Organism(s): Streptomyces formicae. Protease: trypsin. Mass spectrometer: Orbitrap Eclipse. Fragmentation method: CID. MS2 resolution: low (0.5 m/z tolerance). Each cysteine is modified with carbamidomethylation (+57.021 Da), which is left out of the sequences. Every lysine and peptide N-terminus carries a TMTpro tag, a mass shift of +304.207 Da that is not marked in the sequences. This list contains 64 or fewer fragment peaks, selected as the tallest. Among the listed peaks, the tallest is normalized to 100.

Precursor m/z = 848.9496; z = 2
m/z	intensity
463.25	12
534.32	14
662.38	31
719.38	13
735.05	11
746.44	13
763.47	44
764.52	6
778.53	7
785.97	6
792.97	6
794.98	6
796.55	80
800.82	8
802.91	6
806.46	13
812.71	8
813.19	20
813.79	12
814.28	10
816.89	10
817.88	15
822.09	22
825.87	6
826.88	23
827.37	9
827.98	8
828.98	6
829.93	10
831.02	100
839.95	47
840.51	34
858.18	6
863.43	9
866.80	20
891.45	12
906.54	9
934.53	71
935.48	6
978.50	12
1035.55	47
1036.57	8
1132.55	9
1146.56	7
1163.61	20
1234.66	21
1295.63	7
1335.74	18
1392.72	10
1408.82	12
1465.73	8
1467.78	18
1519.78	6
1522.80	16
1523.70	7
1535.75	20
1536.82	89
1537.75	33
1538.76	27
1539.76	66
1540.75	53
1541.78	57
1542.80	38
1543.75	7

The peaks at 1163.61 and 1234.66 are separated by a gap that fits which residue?
Gap: 71.05 | Match: alanine (A) | Residue mass: 71.04

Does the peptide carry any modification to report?
Nope.

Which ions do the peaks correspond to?
y6 = 763.47 | y8 +GA = 891.45 | y9 +S = 978.50 | y10 +G = 1035.55 | y11 +Q = 1163.61 | y12 +A = 1234.66 | y13 +T = 1335.74 | b2 +GT = 463.25 | b3 +A = 534.32 | b4 +Q = 662.38 | b5 +G = 719.38 | b6 +S = 806.46 | b7 +G = 863.43 | b8 +A = 934.53 | b10 +PT = 1132.55 | b11 +Y = 1295.63 | b12 +L = 1408.82 | b13 +N = 1522.80 | y6-NH3 = 746.44 | y11-NH3 = 1146.56 | a6 = 778.53 | a8 = 906.54 | precursor-H2O++ = 839.95 | y6 13C = 764.52 | b8 13C = 935.48 | y10 13C = 1036.57 | b13 13C = 1523.70

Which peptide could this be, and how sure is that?
GTAQGSGAPTYLNR (prob. 0.99)